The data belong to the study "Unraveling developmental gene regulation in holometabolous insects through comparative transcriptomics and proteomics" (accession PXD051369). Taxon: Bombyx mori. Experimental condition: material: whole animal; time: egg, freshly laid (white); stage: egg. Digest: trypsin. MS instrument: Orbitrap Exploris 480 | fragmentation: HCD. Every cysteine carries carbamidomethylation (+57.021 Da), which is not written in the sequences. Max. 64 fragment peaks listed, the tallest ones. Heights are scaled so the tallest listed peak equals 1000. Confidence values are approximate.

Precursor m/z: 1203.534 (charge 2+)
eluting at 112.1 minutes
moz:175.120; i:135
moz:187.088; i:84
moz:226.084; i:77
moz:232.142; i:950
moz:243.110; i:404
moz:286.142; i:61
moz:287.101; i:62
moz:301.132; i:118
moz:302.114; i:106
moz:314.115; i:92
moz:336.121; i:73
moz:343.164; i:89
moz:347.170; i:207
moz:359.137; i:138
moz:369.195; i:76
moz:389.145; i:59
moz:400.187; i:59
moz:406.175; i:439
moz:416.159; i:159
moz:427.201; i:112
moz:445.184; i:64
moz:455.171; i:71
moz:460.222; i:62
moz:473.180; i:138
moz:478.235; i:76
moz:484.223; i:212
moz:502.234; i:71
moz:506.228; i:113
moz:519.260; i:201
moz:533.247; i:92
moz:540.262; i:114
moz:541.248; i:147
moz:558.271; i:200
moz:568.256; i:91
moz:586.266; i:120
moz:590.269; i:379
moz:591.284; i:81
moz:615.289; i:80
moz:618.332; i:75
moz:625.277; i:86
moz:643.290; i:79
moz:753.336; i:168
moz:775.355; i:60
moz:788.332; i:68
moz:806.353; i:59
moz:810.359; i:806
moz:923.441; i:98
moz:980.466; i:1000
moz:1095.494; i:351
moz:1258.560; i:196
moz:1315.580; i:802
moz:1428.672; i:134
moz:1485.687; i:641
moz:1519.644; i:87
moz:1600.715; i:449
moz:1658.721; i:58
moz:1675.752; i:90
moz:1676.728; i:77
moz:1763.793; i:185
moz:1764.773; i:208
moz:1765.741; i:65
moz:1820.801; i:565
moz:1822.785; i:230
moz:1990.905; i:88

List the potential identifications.
1. GGWDGLGYDGLGYDGIGYGWN[+0.9840]GR 99%

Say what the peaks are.
y1 at 175.120, y2 at 232.142, DGL internal at 286.142, b3 at 301.132, WD internal at 302.114, GYD internal at 336.121, DGLG internal at 343.164, y3 at 347.170, GWD internal at 359.137, b4 at 416.159, a5 at 445.184, b5-H2O at 455.171, b5 at 473.180, y4 at 533.247, a6 at 558.271, b6-H2O at 568.256, b6 at 586.266, y5 at 590.269, a7 at 615.289, b7-H2O at 625.277, b7 at 643.290, y6 at 753.336, b8 at 806.353, y7 at 810.359, y8 at 923.441, y9 at 980.466, y10 at 1095.494, y11 at 1258.560, y12 at 1315.580, y13 at 1428.672, y14 at 1485.687, y15 at 1600.715, y16 at 1763.793, y17 at 1820.801, y19 at 1990.905

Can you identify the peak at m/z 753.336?
m/z 753.336 is y6: the last 6 residues (YGWNGR), charge 1+.

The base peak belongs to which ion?
That peak, m/z 980.466, is y9: the last 9 residues (GIGYGWNGR), charge 1+.

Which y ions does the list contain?
y1, y2, y3, y4, y5, y6, y7, y8, y9, y10, y11, y12, y13, y14, y15, y16, y17 and y19.

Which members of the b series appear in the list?
b3, b4, b5, b6, b7 and b8.